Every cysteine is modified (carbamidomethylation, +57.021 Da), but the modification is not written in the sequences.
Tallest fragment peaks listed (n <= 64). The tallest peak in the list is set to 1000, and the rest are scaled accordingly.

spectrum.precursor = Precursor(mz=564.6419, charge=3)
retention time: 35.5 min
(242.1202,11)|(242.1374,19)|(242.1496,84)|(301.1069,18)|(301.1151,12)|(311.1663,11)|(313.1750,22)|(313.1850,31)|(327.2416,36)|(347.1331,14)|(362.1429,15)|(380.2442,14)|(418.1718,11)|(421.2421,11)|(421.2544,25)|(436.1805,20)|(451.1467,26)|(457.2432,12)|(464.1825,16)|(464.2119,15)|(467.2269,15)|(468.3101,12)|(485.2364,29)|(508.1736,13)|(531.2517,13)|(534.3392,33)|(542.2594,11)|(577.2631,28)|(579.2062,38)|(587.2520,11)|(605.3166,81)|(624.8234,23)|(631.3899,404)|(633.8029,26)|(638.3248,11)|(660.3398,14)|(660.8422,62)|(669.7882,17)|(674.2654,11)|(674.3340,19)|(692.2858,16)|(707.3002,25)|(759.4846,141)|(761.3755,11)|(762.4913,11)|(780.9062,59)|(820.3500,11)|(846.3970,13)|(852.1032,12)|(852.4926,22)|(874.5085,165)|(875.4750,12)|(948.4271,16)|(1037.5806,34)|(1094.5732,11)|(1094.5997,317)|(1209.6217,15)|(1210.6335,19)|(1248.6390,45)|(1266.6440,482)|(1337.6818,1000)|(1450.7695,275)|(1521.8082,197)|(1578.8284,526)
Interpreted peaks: 1337.6818 (y12), 1578.8284 (y15), 1266.6440 (y11), 631.3899 (y5), 1094.5997 (y9), 1450.7695 (y13), 1521.8082 (y14), 874.5085 (y7), 759.4846 (y6), 242.1496 (b3), 605.3166 (y10^2), 780.9062 (y15-18^2), 1248.6390 (y11-18), 1037.5806 (y8), 534.3392 (y4), 313.1850 (int(GAIA)), 451.1467 (int(DGYD)), 421.2544 (y3), 624.8234 (y11-18^2), 1210.6335 (y10 isotope), 1209.6217 (y10), 464.2119 (int(GYDK)), 660.3398 (y12-18^2), 380.2442 (y6^2), 301.1151 (int(AGDG))
Sequence: IGAIAGDGYDKPIFVR, probability 0.99
Modified residues: none
Molecular formula: C78H122N20O22
Calculated monoisotopic mass: 1690.9043 Da
Matched intensity: 85%
Backbone bonds with an ion: 13 of 15
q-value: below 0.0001
From protein: TolR protein (tolR, A0A0H3CEM6)
Species: Caulobacter vibrioides

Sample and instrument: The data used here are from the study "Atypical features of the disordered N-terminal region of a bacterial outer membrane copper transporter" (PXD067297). Species: Caulobacter vibrioides NA1000. Sample conditions: strain: NA1000; medium: PYE. Peptides were generated by digestion with trypsin. The experiment used timsTOF Pro as its mass spectrometer.